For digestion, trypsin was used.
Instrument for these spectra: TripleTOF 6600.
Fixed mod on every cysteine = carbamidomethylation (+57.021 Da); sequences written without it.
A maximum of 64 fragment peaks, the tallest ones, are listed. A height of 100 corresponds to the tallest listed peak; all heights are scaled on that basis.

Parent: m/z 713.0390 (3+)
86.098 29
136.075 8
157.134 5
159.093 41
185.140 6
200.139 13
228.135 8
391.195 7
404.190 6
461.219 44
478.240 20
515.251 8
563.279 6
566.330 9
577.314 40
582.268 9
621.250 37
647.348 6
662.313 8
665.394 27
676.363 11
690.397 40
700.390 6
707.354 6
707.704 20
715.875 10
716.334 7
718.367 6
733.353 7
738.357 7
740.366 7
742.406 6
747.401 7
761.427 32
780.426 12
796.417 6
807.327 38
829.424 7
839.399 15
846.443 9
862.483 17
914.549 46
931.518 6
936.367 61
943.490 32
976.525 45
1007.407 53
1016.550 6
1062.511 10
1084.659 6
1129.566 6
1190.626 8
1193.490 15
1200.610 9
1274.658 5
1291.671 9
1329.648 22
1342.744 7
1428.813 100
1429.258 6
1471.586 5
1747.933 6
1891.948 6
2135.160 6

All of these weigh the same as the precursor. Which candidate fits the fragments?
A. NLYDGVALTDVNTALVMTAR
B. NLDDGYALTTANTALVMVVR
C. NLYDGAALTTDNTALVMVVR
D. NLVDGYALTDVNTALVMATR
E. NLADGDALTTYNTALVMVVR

The answer is A.

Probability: 99%
Assigned peaks: y4 at 478.240, y5 at 577.314, y6 at 690.397, y7 at 761.427, y8 at 862.483, y9 at 976.525, y11 at 1190.626, y12 at 1291.671, b2 at 228.135, b3 at 391.195, b6 at 662.313, b7 at 733.353, b8 at 846.443, b10 at 1062.511, b18 at 1891.948, y4-NH3 at 461.219, y12-NH3 at 1274.658, b7-NH3 at 716.334, a2 at 200.139, p-NH3 3+ at 707.354, imm L/I at 86.098, imm Y at 136.075
Probable co-eluting peptide: AQGPVLVDYWAEWCGPCK [z=3] - b6 at 566.330, y5 at 621.250, b7 at 665.394, b8 at 780.426, y6 at 807.327, y7 at 936.367, b9 at 943.490, y8 at 1007.407, b10 at 1129.566, y9 at 1193.490, b11 at 1200.610, b12 at 1329.648, y11 at 1471.586